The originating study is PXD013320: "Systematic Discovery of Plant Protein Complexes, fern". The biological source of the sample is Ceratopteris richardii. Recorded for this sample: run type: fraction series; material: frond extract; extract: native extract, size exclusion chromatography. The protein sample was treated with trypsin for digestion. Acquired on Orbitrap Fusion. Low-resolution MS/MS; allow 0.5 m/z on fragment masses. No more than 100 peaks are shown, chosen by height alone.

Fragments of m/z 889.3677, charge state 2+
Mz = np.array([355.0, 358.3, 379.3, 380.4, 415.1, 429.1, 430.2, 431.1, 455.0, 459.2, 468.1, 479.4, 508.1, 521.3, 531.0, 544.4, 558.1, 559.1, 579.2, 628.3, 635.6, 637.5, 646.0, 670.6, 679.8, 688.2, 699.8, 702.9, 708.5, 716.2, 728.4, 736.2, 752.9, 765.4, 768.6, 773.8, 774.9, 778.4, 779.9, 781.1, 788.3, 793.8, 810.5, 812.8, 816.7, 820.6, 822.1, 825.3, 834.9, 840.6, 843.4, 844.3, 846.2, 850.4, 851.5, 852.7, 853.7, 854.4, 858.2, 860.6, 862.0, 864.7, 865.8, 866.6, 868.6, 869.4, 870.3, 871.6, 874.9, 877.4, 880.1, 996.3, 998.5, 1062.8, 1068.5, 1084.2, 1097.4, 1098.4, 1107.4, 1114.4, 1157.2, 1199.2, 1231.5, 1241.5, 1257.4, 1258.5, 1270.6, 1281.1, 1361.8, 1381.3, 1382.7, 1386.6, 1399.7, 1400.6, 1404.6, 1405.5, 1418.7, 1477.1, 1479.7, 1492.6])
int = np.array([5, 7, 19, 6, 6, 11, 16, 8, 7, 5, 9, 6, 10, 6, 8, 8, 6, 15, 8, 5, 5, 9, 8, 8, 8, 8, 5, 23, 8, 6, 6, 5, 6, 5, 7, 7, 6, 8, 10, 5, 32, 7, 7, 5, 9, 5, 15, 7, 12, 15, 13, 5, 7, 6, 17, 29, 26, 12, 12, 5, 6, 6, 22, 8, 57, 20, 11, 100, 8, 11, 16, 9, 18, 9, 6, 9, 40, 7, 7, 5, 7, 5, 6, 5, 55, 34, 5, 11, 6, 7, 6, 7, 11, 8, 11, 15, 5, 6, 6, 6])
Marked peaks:
m/z 379.3: y3
m/z 380.4: y3+i
m/z 508.1: y4
m/z 521.3: b5
m/z 579.2: y5
m/z 702.9: y11^2
m/z 708.5: y6
m/z 765.4: b7-NH3
m/z 788.3: y13^2
m/z 850.4: y7-H2O
m/z 868.6: y7
m/z 996.3: y8
m/z 1097.4: y9
m/z 1098.4: y9+i
m/z 1257.4: y10
m/z 1258.5: y10+i
m/z 1270.6: b11
m/z 1386.6: y11-H2O
m/z 1399.7: b12
m/z 1400.6: b12+i
m/z 1404.6: y11
Likeliest peptide: TTGNFC[Carbamidomethyl]TQC[Carbamidomethyl]EAEGFR [99%]
PTMs: carbamidomethylation on C6 and carbamidomethylation on C9; Formula: C72H108N22O27S2; Calculated mass: 1776.7196 Da; Error: +0.7 ppm; Explained intensity: 32%; Bonds covered: 10 of 14